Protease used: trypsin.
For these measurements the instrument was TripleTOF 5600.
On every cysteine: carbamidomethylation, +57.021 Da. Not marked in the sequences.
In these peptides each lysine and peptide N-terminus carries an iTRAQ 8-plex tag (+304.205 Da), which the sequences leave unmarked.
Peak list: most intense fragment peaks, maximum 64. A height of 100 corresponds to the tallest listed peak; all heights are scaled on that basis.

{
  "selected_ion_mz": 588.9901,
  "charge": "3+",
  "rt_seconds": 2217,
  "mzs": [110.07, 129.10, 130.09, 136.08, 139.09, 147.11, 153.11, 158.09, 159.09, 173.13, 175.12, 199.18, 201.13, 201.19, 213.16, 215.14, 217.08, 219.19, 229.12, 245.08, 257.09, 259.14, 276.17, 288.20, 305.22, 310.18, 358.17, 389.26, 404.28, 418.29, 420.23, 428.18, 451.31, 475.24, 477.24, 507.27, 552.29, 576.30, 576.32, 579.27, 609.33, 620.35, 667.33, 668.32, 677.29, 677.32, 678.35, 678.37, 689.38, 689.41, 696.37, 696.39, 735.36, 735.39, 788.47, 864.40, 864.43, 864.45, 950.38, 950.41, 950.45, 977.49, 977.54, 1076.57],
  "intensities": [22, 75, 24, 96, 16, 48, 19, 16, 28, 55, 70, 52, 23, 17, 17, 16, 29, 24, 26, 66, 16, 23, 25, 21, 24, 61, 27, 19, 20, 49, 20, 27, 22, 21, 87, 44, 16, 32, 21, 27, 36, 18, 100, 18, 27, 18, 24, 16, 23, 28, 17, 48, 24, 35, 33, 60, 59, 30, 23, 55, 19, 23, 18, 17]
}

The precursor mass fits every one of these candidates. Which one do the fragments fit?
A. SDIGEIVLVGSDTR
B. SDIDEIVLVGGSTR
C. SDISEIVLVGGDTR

Candidate B. The matched b and y ions number 4 for A, 11 for B and 4 for C.

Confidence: 99%
Interpreted peaks:
y1-NH3: 158.09
y1: 175.12
y2-NH3: 259.14
y2: 276.17
intact tag: 305.22
y5: 477.24
b2: 507.27
y6: 576.30
b3: 620.35
y13-H2O²⁺: 678.37
y7: 689.41
b4: 735.39
y8: 788.47
b5: 864.43
b7: 1076.57